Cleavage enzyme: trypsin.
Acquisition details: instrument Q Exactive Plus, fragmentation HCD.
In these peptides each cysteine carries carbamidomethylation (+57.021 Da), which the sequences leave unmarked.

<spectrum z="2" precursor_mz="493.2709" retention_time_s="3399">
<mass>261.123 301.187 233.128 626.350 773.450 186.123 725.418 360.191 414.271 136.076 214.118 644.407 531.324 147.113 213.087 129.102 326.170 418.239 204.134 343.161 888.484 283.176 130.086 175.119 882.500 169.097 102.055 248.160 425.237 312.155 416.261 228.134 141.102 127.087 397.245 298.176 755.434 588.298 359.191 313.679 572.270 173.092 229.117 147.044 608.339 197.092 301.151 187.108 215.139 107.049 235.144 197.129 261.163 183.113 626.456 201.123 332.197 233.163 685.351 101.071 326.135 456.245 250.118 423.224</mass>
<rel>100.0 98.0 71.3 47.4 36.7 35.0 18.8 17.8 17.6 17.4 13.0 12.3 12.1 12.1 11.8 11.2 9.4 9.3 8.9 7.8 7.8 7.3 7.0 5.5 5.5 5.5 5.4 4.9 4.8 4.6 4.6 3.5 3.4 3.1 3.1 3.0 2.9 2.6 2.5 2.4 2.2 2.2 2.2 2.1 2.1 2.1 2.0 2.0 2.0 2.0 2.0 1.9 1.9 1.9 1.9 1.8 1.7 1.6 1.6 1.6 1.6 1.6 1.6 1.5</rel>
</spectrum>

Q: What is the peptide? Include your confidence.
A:
  PYVPDIPGK (prob. 99%)

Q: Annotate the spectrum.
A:
129.102: y1-H2O+
130.086: y1-NH3+
136.076: Imm-Y
147.113: y1+
186.123: y2-H2O+
187.108: y2-NH3+
197.129: int VP
201.123: int DI-CO
204.134: y2+
213.087: int PD
229.117: int DI
233.128: a2+
261.123: b2+
283.176: y3-H2O+
301.187: y3+
312.155: int VPD
313.679: y6++
326.170: int PDI
332.197: a3+
360.191: b3+
397.245: y4-NH3+
414.271: y4+
423.224: int PDIP
425.237: int VPDI
572.270: b5+
608.339: y6-H2O+
626.350: y6+
685.351: b6+
725.418: y7+
888.484: y8+

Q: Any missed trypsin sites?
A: No.

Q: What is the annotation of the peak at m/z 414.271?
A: That peak, m/z 414.271, is y4+: the last 4 residues (IPGK), charge 1+.

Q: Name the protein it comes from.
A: Glutathione reductase (AXG93_3818s1160, A0A176VGN7), residues 235 to 243; it is shared, with other genes numbering 1.